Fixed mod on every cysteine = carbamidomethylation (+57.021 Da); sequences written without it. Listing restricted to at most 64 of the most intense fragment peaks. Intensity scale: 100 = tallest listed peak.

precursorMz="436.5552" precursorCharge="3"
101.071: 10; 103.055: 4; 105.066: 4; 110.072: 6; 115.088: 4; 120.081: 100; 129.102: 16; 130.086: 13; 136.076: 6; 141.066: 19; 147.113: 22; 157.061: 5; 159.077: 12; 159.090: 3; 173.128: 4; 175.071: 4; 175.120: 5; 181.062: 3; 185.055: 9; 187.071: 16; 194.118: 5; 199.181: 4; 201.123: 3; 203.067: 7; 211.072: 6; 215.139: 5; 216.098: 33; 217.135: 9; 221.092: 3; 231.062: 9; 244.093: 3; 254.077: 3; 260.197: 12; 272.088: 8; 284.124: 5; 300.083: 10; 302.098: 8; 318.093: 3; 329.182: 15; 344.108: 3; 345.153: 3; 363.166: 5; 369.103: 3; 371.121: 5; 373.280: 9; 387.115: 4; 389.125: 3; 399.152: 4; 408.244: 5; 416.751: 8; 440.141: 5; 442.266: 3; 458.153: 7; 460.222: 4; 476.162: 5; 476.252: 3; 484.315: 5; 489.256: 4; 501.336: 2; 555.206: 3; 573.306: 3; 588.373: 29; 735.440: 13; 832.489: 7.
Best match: ADDSSPFSQILK (high)
Molecular formula: C57H90N14O21 | Mass error: +2.5 ppm | Explained intensity: 75% | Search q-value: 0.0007 | Precursor neutral mass: 1306.644 Da
Labelled peaks: 120.081 immonium F, 216.098 int SQ, 588.373 y5, 147.113 y1, 129.102 y1-H2O, 187.071 b2, 329.182 int SQI, 735.440 y6, 130.086 y1-NH3, 260.197 y2, 159.077 a2, 101.071 immonium Q, 300.083 int DDS-H2O, 185.055 int DS-H2O, 231.062 int DD, 373.280 y3, 416.751 y7(2+), 302.098 b3, 203.067 int DS, 458.153 b5-H2O, 832.489 y7, 157.061 int SS-H2O, 363.166 int FSQ, 484.315 y4-NH3, 371.121 b4-H2O, 476.162 b5, 460.222 int PFSQ, 175.071 int SS, 555.206 b6-H2O, 442.266 int SQIL, 573.306 int PFSQI, 476.252 int FSQI, 345.153 int FSQ-H2O, 318.093 int DDS, 501.336 y4

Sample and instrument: Proteins were subjected to digestion with trypsin. The method of fragmentation was HCD.